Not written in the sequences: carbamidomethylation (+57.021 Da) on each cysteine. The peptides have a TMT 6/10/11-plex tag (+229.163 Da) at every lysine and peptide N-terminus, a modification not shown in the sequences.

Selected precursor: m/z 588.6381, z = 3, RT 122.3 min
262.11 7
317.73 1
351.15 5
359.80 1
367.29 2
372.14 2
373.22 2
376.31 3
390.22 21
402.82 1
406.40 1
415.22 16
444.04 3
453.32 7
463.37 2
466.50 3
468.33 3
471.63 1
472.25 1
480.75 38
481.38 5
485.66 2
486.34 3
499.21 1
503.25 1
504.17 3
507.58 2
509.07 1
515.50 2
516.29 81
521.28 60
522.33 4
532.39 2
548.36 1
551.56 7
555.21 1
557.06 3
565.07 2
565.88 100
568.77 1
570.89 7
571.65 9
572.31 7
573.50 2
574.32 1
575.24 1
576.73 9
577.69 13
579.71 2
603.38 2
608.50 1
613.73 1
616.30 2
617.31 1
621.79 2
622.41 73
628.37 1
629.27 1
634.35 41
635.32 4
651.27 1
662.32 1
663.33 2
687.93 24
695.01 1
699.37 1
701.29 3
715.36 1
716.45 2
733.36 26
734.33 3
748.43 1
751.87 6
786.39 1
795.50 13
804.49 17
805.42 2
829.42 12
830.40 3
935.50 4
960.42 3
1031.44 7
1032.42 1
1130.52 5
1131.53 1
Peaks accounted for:
- y2+, 262.11
- y6++, 367.29
- y3-NH3+, 373.22
- y3+, 390.22
- b5++, 415.22
- y8++, 468.33
- b6++, 480.75
- y4-NH3+, 504.17
- b7++, 516.29
- y4+, 521.28
- y4+ M+1, 522.33
- b8++, 565.88
- b3+, 572.31
- b3+ M+1, 573.50
- y5-H2O+, 616.30
- b9++, 622.41
- y5+, 634.35
- y5+ M+1, 635.32
- b10++, 687.93
- y6+, 733.36
- y6+ M+1, 734.33
- b11++, 751.87
- b12++, 795.50
- y7+, 804.49
- y7+ M+1, 805.42
- b5+, 829.42
- b5+ M+1, 830.40
- y8+, 935.50
- b6+, 960.42
- b7+, 1031.44
- b7+ M+1, 1032.42
- b8+, 1130.52
- b8+ M+1, 1131.53
Peptide: DVQEQMAVLMQSR (0.99)
Theoretical neutral mass: 1762.8909 Da | Intensity explained: 82% | Bond coverage: 9 of 12 | Taxon: Homo sapiens | Observed mass: 1762.892 Da

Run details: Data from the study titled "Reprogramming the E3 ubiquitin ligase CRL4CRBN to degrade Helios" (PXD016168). Origin (species): Homo sapiens. Conditions of this sample: run type: fraction series; strain: Jurkat; material: cells; health: T-cell acute lymphoblastic leukemia cell line; time: 4 hours; tmt channels: vehicle (DMSO) x3, ALV1 1 µM, ALV2 1 µM; fraction: 1. Protein cleavage by trypsin. MS instrument: Orbitrap Fusion Lumos | fragmentation: CID. Expect fragment mass errors of up to 0.5 m/z.